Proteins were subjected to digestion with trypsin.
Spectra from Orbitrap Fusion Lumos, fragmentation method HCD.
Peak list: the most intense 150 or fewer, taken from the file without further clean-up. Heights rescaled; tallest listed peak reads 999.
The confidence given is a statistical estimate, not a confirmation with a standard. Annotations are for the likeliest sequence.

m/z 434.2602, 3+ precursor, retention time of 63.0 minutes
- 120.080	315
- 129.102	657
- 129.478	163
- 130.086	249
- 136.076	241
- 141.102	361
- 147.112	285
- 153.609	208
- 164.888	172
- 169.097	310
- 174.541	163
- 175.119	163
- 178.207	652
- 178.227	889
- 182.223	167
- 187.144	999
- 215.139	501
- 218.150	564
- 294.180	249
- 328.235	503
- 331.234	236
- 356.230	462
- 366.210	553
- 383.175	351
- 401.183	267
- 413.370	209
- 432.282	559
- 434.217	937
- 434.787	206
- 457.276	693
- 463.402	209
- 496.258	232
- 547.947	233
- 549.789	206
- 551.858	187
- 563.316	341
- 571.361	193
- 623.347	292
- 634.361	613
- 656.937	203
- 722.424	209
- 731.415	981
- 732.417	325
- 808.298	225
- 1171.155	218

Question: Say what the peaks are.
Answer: 129.10 = y_1-H2O, 130.09 = y_1-NH3, 141.10 = internal PA-CO, 147.11 = y_1, 169.10 = internal PA, 187.14 = a_2, 215.14 = b_2, 218.15 = y_2, 328.24 = internal LK[GG]-CO, 331.23 = y_3, 356.23 = internal LK[GG], 366.21 = y_7++, 401.18 = internal PAMT, 432.28 = y_4, 457.28 = b_3, 563.32 = y_5, 634.36 = y_6, 731.42 = y_7, 732.42 = y_7 M+1

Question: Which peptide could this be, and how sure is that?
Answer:
1. TLK[GG]IPAMTIAK | 99%

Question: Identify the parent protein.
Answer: 60 kDa heat shock protein, mitochondrial (HSPD1, P10809), residues 471 to 481.

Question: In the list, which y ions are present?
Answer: y1, y2, y3, y4, y5, y6 and y7.

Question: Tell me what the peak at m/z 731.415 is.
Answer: Peak at m/z 731.415, assigned y_7: the last 7 residues (PAMTIAK), charge 1+.